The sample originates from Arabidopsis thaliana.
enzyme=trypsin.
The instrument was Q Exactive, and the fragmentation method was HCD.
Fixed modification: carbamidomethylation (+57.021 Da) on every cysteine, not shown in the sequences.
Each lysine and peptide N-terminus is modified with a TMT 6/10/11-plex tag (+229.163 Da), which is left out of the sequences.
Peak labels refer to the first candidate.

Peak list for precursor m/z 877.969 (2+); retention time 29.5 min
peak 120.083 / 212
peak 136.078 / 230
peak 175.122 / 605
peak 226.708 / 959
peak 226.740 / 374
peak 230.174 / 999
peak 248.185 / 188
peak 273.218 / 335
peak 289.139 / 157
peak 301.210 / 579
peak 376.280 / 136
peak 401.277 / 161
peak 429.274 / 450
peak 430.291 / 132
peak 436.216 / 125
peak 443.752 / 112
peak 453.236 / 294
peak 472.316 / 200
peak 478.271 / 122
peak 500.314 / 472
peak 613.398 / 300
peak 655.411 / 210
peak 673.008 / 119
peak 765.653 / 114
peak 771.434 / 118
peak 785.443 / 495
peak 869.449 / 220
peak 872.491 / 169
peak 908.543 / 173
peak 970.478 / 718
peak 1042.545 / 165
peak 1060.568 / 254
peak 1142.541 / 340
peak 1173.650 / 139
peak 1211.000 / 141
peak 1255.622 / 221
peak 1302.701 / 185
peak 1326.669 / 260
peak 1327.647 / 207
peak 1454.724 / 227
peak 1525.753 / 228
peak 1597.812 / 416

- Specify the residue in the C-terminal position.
  Residue: arginine (R).

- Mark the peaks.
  {"120.083": "F immonium", "175.122": "y1", "230.174": "cleaved tag", "273.218": "a1", "289.139": "y2-NH3", "301.210": "b1", "401.277": "a2", "429.274": "b2", "436.216": "y3-NH3", "453.236": "y3", "472.316": "a3", "500.314": "b3", "613.398": "b4", "785.443": "b6", "869.449": "y7", "970.478": "y8", "1042.545": "b9-H2O", "1060.568": "b9", "1142.541": "y10", "1173.650": "b10", "1255.622": "y11", "1302.701": "b11", "1326.669": "y12", "1454.724": "y13"}

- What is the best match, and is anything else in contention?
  {"AQALGDTSSLEFMR": "99%"}

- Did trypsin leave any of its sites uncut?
  It has none.

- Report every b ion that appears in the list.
  b1, b2, b3, b4, b6, b9, b10 and b11.